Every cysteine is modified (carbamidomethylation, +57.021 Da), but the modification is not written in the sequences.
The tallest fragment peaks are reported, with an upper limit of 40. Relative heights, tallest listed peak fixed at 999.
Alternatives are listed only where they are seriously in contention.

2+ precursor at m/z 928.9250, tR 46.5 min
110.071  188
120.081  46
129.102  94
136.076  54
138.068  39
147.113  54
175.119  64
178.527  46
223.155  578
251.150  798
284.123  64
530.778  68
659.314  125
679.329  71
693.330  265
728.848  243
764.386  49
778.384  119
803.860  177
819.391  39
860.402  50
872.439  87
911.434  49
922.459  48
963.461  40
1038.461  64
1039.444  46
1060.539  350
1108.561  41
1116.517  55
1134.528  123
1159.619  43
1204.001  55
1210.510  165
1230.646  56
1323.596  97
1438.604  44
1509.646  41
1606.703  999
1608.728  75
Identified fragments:
110.07  immonium H
120.08  immonium F
136.08  immonium Y
175.12  y1
223.16  a2
251.15  b2
284.12  int PAD
659.31  y5
803.86  y14++
819.39  b8
860.40  y15++
1038.46  y8
1210.51  y10
1323.60  y11
1438.60  y12
1509.65  y13
1606.70  y14
Match: HLPADIGDYTDFYSSR, 99%
Modified residues: none
Mass error: -1.2 ppm
Cleavages seen: 9 of 15
Measured neutral mass: 1855.835 Da
Order taken from the database: G7-D8, Y9-D11, F12-S15

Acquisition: Species: Scophthalmus maximus. Sample details: material: liver lipid droplets; time: 48 hours post-injection; treatment: PBS injection (control). Proteins were cut into peptides with trypsin. Spectra were recorded on Q Exactive HF using HCD fragmentation.